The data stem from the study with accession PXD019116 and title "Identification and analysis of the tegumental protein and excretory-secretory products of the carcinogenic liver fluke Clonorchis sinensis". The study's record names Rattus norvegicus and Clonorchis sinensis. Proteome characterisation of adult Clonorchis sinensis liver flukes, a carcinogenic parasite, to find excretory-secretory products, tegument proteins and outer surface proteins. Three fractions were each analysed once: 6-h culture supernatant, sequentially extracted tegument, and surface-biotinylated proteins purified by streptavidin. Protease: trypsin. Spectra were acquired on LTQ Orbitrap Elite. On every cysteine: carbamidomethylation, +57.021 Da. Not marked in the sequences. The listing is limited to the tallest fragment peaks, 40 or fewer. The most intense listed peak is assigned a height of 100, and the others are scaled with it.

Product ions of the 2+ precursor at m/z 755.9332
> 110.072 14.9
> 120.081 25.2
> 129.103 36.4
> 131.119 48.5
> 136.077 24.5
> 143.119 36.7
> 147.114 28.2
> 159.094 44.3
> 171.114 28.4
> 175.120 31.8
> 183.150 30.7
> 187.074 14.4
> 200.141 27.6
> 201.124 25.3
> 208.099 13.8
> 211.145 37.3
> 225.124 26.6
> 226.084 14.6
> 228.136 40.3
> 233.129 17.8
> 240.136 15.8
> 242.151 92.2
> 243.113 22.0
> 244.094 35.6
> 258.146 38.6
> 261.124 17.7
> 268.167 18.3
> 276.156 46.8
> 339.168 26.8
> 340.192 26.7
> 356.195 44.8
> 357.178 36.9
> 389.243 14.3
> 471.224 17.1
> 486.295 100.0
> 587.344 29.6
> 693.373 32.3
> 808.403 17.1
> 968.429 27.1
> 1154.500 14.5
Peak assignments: 129.103 y1-H2O, 147.114 y1, 225.124 b2-NH3, 242.151 b2, 258.146 y2-H2O, 276.156 y2, 339.168 b3-NH3, 356.195 b3, 357.178 LQD internal, 389.243 y3, 471.224 NLQD internal, 486.295 y4, 587.344 y5
Top candidate: LQNLQDIVTPLEK
Conf.: near certain
Mods: none
Mass error: +7.7 ppm
Residues the ladder does not order: L1-Q2, L4-V8